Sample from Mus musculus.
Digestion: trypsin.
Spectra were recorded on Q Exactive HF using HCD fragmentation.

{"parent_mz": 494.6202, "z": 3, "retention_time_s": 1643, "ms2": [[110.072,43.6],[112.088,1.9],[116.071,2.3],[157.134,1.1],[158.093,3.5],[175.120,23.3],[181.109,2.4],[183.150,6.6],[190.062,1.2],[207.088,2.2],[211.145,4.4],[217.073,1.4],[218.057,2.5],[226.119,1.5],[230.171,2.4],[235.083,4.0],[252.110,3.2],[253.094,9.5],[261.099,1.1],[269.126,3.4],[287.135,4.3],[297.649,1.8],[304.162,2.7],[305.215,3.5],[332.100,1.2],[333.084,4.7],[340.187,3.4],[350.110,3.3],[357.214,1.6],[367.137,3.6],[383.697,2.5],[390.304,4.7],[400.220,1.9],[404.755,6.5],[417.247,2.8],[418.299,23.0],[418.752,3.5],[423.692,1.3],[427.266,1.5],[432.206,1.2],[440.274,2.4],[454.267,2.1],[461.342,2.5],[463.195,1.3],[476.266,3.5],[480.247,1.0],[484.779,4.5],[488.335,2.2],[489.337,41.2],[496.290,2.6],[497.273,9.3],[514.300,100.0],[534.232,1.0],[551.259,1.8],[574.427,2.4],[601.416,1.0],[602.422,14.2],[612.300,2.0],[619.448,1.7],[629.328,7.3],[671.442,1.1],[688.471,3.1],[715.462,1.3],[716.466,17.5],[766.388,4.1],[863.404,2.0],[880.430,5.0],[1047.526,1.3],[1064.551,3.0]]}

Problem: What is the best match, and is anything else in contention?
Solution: [TMTpro]-LAINHDPLER
Confidence in the match: 99%

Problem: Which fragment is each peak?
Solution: imm(H) at 110.072, imm(R-NH3) at 112.088, y1-NH3 at 158.093, y1 at 175.120, PL-CO internal at 183.150, PL internal at 211.145, NH internal at 252.110, HD internal at 253.094, y2-NH3 at 287.135, y2 at 304.162, whole tag at 305.215, PLE internal at 340.187, NHD internal at 367.137, y6 2+ at 383.697, a1 at 390.304, y3-NH3 at 400.220, y3 at 417.247, b1 at 418.299, b5-NH3 2+ at 418.752, b5 2+ at 427.266, y7-NH3 2+ at 432.206, a2 at 461.342, b6-NH3 2+ at 476.266, b6 2+ at 484.779, b2 at 489.337, y4-H2O at 496.290, y4-NH3 at 497.273, y4 at 514.300, a3 at 574.427, b3 at 602.422, y5-NH3 at 612.300, y5 at 629.328, a4 at 688.471, b4 at 716.466, y6 at 766.388, y7-NH3 at 863.404, y7 at 880.430, y9-NH3 at 1047.526, y9 at 1064.551

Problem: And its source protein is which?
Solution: Myopalladin (Mypn, Q5DTJ9), residues 79 to 88.

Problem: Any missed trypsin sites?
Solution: Zero.

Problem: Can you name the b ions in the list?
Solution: b1, b2, b3, b4, b5 and b6.